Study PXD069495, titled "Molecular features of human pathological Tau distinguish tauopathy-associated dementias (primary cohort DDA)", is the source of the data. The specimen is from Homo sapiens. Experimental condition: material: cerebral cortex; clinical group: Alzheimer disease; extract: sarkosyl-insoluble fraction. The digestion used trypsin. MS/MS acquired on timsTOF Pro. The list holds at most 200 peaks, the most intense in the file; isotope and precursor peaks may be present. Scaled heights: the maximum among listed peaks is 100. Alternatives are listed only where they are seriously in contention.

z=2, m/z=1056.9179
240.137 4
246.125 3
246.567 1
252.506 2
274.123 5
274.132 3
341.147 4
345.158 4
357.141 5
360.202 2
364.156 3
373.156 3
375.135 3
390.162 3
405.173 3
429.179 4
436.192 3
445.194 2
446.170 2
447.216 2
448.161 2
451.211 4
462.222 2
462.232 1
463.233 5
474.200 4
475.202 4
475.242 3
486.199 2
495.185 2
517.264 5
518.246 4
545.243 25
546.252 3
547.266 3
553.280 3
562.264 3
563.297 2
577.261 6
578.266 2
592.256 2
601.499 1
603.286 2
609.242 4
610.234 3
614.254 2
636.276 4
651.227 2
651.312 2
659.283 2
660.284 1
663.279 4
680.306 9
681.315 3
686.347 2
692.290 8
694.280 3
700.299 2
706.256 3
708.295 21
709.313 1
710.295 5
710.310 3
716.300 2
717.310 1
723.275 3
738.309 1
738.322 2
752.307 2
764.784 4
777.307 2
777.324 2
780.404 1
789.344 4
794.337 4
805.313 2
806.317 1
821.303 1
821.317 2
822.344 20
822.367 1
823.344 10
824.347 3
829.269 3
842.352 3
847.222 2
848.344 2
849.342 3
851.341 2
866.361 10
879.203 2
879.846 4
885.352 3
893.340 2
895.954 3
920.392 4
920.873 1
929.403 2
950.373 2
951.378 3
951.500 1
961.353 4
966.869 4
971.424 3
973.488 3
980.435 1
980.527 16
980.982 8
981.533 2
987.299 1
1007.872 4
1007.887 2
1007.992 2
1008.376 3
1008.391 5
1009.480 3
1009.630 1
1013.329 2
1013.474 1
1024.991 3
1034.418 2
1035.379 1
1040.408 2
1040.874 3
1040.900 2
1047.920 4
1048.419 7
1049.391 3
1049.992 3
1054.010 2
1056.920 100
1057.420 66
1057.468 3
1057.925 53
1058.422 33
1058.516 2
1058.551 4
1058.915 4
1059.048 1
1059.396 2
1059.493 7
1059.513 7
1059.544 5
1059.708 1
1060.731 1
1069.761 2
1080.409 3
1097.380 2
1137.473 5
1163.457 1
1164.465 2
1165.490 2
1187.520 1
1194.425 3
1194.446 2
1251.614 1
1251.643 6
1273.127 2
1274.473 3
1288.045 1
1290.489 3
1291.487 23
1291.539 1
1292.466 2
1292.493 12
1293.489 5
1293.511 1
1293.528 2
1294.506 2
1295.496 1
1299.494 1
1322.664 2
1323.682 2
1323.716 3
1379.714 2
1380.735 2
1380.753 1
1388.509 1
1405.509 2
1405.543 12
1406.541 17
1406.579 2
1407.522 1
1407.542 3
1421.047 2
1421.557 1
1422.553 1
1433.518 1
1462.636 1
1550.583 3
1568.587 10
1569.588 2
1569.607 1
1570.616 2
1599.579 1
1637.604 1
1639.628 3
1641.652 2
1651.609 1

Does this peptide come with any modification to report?
Yes, the peptide carries propionamide on C2.

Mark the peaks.
- 462.22: y4
- 577.26: y5
- 692.29: y6
- 821.32: y7
- 950.37: y8
- 1194.43: y10
- 1291.49: y11
- 1405.54: y12
- 1568.59: y13
- 1639.63: y14
- 274.12: b2
- 345.16: b3
- 474.20: b4
- 545.24: b5
- 708.30: b6
- 822.34: b7
- 1034.42: b9
- 1163.46: b10
- 1651.61: b14
- 445.19: y4-NH3
- 1274.47: y11-NH3
- 1388.51: y12-NH3
- 1550.58: y13-H2O
- 805.31: b7-NH3
- 246.13: a2
- 680.31: a6
- 1047.92: precursor-H2O²⁺
- 1048.42: precursor-NH3²⁺
- 1056.92: precursor²⁺
- 446.17: C[Propionamide]AEA internal
- 546.25: b5 isotope
- 578.27: y5 isotope
- 681.32: a6 isotope
- 806.32: b7-NH3 isotope
- 823.34: b7 isotope
- 824.35: b7 2nd isotope
- 1057.42: precursor²⁺ isotope
- 1057.93: precursor²⁺ 2nd isotope
- 1058.42: precursor²⁺ 3rd isotope
- 1164.47: b10 isotope
- 1292.49: y11 isotope
- 1293.49: y11 2nd isotope
- 1406.54: y12 isotope
- 1407.54: y12 2nd isotope
- 1569.59: y13 isotope

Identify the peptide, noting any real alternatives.
VC[Propionamide]AEAYNPDEEEDDAESR
Chance of being right: 99%